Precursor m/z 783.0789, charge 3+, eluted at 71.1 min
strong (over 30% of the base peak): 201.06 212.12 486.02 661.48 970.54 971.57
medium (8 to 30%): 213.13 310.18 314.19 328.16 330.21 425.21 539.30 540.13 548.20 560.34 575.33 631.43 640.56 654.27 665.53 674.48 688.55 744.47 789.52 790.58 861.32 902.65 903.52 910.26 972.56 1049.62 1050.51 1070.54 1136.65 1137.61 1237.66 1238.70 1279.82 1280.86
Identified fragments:
970.54 y8
971.57 y8 isotope
201.06 b2
486.02 y8++
212.12 y3++
1279.82 y11
1050.51 b10-H2O
1280.86 y11 isotope
314.19 b3
560.34 y4
310.18 y2
861.32 y15++
744.47 y6
640.56 y11++
631.43 y5
Candidate sequences:
  SLLTDPNPDDPLVPEIAHIYK [very strong, 99%]
PTMs: none
Monoisotopic mass: 2346.2107 Da
Precursor error: +1.8 ppm
Bonds covered: 10 of 20
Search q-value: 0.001
Measured neutral mass: 2346.215 Da
Termini: one end was not made by the enzyme
Order not shown by the fragments: S1-L2, T4-P6, N7-D10, P11-V13, P14-E15, Y20-K21

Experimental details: The material is from Arabidopsis thaliana. Sample conditions: genotype: DCS5 overexpression (YFP tag); treatment: immunoprecipitation bait DCS5 (YFP tag). The digesting enzyme was trypsin. MS instrument: Orbitrap Fusion | fragmentation: HCD. MS2 resolution: low (0.5 m/z tolerance).